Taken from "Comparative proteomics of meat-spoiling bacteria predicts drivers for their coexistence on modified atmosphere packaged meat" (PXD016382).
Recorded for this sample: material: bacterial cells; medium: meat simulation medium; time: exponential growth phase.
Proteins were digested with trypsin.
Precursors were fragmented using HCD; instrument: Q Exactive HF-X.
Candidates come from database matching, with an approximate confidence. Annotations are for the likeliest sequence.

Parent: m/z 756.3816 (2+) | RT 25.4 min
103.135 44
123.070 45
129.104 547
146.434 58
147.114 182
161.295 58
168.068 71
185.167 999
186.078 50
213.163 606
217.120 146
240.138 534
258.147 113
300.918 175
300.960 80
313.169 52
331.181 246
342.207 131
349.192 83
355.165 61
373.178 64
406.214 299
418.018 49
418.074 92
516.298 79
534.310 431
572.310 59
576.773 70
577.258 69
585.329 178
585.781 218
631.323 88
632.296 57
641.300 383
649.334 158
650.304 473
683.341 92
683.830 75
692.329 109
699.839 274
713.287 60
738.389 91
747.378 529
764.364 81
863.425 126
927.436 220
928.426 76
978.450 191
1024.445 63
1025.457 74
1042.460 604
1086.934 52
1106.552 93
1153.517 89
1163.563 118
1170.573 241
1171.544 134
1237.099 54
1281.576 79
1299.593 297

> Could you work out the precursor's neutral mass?
1510.749 Da. Working: subtract the proton mass 1.00728 from the m/z, then multiply by 2.

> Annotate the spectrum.
y1-H2O = 129.10 | y1 = 147.11 | a2 = 185.17 | b2 = 213.16 | internal EK-H2O = 240.14 | internal EK = 258.15 | y2-H2O = 331.18 | b3 = 342.21 | y2 = 349.19 | internal EKD-H2O = 355.17 | internal EKD = 373.18 | y3 = 406.21 | y4-H2O = 516.30 | y4 = 534.31 | y9-H2O++ = 576.77 | b5 = 585.33 | y9++ = 585.78 | y5-H2O = 631.32 | y10-H2O++ = 641.30 | y5 = 649.33 | y10++ = 650.30 | y11++ = 699.84 | p-H2O++ = 747.38 | y6 = 764.36 | b7 = 863.43 | y7 = 927.44 | b8 = 978.45 | y8-H2O = 1024.45 | y8-H2O isotope = 1025.46 | y8 = 1042.46 | b9 = 1106.55 | b10 = 1163.56 | y10 = 1299.59

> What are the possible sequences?
#1 LVEKDYDDKGW[+15.9949]K [90%]

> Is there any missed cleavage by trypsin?
Yes, 2; the enzyme did not cut after K4 and K9.